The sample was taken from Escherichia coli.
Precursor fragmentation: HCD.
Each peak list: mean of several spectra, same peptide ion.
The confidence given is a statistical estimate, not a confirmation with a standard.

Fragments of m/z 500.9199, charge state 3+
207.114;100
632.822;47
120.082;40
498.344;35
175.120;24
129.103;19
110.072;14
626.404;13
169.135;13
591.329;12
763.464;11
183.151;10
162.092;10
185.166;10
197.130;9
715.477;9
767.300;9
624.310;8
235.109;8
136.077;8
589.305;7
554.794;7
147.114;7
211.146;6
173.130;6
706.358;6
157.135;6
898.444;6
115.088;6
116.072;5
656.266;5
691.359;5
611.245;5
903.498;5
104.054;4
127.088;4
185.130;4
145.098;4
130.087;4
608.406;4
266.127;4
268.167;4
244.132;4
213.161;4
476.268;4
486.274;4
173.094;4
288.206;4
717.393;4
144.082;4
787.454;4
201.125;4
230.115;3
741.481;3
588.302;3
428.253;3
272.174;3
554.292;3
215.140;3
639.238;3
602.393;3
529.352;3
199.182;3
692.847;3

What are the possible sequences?
  SFSCPLCHQPLLR | 99%

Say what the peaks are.
207.114 a2, 120.082 imm F, 498.344 y4, 175.120 y1, 110.072 imm H, 626.404 y5, 763.464 y6, 183.151 internal-PL-CO, 235.109 b2, 211.146 internal-PL, 266.127 internal-HQ, 476.268 internal-HQPL, 288.206 y2

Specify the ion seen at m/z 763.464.
That peak, m/z 763.464, is y6: the last 6 residues (HQPLLR), charge 1+.

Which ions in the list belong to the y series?
y1, y2, y4, y5 and y6.

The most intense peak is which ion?
m/z 207.114 is labelled a2, which refers to the first 2 residues (SF), charge 1+, minus CO.

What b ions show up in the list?
b2.